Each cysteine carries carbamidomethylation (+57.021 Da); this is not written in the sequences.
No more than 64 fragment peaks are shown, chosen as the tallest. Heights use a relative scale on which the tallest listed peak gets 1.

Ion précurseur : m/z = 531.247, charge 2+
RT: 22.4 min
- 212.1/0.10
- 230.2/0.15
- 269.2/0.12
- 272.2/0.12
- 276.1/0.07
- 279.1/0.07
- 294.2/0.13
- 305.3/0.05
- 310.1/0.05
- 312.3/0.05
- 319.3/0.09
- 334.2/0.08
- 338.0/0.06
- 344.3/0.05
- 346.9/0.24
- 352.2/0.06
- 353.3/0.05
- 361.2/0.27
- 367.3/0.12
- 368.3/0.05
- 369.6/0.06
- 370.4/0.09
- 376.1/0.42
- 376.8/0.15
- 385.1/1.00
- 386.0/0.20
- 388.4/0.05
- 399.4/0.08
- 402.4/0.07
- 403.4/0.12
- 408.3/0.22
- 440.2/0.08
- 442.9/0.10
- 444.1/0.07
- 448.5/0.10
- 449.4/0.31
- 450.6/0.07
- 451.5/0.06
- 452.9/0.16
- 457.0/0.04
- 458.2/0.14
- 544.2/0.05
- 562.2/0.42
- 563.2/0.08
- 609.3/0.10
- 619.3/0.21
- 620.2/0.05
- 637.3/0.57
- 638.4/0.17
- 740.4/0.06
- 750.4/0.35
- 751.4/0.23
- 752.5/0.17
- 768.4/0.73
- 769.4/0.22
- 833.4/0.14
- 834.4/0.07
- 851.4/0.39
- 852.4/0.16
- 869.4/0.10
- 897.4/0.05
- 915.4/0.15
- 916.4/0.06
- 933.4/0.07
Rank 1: IDRDHMM(ox)K
Probability correct: 98%
Alternatives: none
Monoisotopic mass: 1060.4794 Da; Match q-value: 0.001; Neutral mass: 1060.479 Da; Order taken from the database: I1-D2
Fragment assignments: 276.1 y2-H2O+ | 294.2 y2+ | 319.3 b5++ | 367.3 b3-H2O+ | 385.1 b3+ | 386.0 b3+ 13C | 458.2 b7++ | 562.2 y4+ | 563.2 y4+ 13C | 609.3 a5+ | 619.3 b5-H2O+ | 637.3 b5+ | 638.4 b5+ 13C | 740.4 a6+ | 750.4 b6-H2O+ | 768.4 b6+ | 769.4 b6+ 13C | 833.4 y6+ | 834.4 y6+ 13C | 897.4 b7-H2O+ | 915.4 b7+ | 916.4 b7+ 13C

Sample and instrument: Recorded for this sample: organism: Bdellovibrio bacteriovorus; material: cells; extract: sucrose gradient top fraction (soluble cytosolic proteins); method: LTQ Orbitrap Velos, CID, 120 min stepped gradient. The protein sample was treated with trypsin for digestion. MS/MS fragmentation: CID. Fragment masses are of low resolution, good to about 0.5 m/z.